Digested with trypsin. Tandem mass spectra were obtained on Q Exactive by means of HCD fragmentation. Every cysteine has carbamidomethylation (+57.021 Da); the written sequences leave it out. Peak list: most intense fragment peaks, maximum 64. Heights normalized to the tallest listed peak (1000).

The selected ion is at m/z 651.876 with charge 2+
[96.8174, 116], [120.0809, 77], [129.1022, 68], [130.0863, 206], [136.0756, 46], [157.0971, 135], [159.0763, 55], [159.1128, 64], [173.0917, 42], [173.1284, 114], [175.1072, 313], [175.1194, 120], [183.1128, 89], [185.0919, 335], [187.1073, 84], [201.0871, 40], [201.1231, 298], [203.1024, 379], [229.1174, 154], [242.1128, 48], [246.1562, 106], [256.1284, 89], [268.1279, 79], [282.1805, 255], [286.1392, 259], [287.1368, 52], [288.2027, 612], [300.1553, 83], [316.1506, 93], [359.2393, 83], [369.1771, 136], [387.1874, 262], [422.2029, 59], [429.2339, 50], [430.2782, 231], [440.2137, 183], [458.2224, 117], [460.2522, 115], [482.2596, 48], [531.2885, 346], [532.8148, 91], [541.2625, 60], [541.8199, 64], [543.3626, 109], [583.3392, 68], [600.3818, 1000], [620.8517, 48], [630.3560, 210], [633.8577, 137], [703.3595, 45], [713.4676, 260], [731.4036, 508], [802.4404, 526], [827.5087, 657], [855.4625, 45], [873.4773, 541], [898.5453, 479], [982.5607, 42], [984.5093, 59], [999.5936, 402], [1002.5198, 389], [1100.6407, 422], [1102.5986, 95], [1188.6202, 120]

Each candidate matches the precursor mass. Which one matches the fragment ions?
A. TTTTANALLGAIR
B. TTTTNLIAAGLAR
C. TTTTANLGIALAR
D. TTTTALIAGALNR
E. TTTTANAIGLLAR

The answer is C. The number of matched b and y ions is 9 for A, 7 for B, 13 for C, 6 for D and 9 for E.

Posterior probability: 0.90
Matched peaks:
| m/z | ion |
|---|---|
| 175.1194 | y1 +R |
| 246.1562 | y2 +A |
| 359.2393 | y3 +L |
| 430.2782 | y4 +A |
| 543.3626 | y5 +I |
| 600.3818 | y6 +G |
| 713.4676 | y7 +L |
| 827.5087 | y8 +N |
| 898.5453 | y9 +A |
| 999.5936 | y10 +T |
| 1100.6407 | y11 +T |
| 203.1024 | b2 +TT |
| 703.3595 | b7 |
| 982.5607 | y10-NH3 |
| 541.8199 | y11-H2O²⁺ |
| 185.0919 | b2-H2O |
| 286.1392 | b3-H2O |
| 387.1874 | b4-H2O |
| 458.2224 | b5-H2O |
| 855.4625 | b9-H2O |
| 175.1072 | a2 |
| 173.0917 | internal-TA |
| 287.1368 | internal-TAN |
Likely interfering peptide: ISVEAATVAGDIR [z=2] - b2 201.1231, y2 288.2027, b4 429.2339, y4 460.2522, y5 531.2885, y6 630.3560, y7 731.4036, y8 802.4404, y9 873.4773, y10 1002.5198, y12 1188.6202